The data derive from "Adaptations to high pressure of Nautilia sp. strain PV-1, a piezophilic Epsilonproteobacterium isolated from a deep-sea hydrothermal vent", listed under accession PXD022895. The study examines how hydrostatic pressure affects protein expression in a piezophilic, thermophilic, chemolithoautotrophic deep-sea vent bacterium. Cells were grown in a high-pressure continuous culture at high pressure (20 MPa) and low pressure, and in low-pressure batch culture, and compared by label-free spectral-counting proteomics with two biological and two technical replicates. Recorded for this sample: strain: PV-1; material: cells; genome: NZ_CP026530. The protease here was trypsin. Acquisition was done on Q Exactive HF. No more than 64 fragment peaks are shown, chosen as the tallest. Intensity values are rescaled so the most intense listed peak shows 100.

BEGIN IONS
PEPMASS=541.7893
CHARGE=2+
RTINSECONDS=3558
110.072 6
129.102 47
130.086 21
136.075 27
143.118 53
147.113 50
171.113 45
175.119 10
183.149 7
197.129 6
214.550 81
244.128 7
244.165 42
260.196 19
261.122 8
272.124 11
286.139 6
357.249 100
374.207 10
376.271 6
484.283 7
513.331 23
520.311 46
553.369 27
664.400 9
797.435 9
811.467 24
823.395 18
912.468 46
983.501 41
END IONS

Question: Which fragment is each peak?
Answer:
129.10 y1-H2O
130.09 y1-NH3
143.12 a2
147.11 y1
171.11 b2
197.13 int. PV
260.20 y2
286.14 b3
357.25 y3
553.37 y5
664.40 y6-H2O
797.44 y7
912.47 y8
983.50 y9

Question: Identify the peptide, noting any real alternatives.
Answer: VADN[Deamidated]EPVPLK (very high)

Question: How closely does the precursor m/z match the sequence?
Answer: Calculated m/z: 541.7900; error: -1.4 ppm.

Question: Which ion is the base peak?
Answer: The peak at m/z 357.249 is y3: the last 3 residues (PLK), charge 1+.

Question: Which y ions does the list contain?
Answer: y1, y2, y3, y5, y7, y8 and y9.